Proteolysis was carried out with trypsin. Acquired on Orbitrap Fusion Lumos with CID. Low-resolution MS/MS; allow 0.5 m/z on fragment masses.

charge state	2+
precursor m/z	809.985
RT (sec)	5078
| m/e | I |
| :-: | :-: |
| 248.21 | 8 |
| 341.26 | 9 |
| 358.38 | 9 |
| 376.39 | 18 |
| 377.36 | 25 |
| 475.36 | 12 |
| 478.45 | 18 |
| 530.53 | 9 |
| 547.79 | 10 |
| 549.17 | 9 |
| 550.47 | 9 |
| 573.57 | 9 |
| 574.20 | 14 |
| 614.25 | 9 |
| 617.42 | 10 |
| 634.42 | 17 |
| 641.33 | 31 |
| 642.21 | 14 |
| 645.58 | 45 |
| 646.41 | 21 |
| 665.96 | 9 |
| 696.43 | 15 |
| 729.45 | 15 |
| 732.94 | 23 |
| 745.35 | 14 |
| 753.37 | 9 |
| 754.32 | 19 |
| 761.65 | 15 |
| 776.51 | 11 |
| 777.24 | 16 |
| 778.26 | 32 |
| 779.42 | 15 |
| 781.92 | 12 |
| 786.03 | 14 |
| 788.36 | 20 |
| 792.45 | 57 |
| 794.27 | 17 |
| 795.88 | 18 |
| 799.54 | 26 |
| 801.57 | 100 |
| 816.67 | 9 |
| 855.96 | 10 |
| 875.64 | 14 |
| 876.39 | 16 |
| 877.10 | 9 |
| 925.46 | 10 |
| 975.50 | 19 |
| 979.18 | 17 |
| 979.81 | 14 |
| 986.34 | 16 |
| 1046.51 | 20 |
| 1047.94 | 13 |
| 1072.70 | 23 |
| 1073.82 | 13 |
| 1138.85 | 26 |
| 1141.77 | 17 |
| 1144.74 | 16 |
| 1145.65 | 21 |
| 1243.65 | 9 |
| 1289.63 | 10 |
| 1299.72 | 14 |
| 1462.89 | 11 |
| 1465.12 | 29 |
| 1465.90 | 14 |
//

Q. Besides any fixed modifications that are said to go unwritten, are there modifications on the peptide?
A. Yes: a TMT 6/10/11-plex tag on the N-terminus and a TMT 6/10/11-plex tag on K10.

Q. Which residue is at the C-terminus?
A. Lysine, K.

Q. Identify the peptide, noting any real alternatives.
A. (+229.16)-TFYYAVAVVK(+229.16)
Confidence: near certain, 99%

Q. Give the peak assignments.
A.
y4	645.58
b3	641.33
y4 isotope	646.41
b2	478.45
y1	376.39
y8	1141.77
b8	1144.74
b3 isotope	642.21
b5	875.64
y2	475.36
a4	776.51
b9	1243.65
y1-H2O	358.38

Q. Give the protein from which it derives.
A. Serotransferrin (TF, P02787), residues 112 to 121.

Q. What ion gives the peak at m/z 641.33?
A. Identity of m/z 641.33: b3 - the first 3 residues (TFY), charge 1+.